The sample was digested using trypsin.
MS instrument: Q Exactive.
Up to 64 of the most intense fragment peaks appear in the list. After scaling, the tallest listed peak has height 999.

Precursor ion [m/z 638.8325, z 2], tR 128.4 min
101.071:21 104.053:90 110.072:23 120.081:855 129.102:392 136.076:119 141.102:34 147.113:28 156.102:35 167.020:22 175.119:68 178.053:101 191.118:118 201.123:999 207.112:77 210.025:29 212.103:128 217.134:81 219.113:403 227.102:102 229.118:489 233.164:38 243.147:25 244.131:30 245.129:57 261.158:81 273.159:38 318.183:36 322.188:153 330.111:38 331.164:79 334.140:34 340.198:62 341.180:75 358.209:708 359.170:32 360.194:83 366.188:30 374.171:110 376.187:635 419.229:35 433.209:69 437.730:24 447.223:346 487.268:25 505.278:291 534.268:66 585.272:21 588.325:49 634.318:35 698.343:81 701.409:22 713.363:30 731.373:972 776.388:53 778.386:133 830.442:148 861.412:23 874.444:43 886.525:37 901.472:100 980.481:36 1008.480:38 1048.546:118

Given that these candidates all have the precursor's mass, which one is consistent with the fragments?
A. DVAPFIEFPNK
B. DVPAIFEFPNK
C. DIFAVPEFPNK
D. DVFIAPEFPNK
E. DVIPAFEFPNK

Chosen: C (DIFAVPEFPNK). In terms of matched b and y ions, the counts are 5 for A, 5 for B, 13 for C, 7 for D and 5 for E.

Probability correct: 99%
Fragment annotation:
147.113  y1
261.158  y2
358.209  y3
505.278  y4
634.318  y5
731.373  y6
366.188  y6 2+
830.442  y7
901.472  y8
1048.546  y9
229.118  b2
376.187  b3
447.223  b4
129.102  y1-H2O
243.147  y2-H2O
244.131  y2-NH3
340.198  y3-H2O
341.180  y3-NH3
487.268  y4-H2O
713.363  y6-H2O
201.123  a2
419.229  a4
191.118  internal FA-CO
212.103  internal PN
217.134  internal FP-CO
219.113  internal FA
227.102  internal PE
245.129  internal FP
318.183  internal FAV
359.170  internal FPN
374.171  internal PEF
120.081  F immonium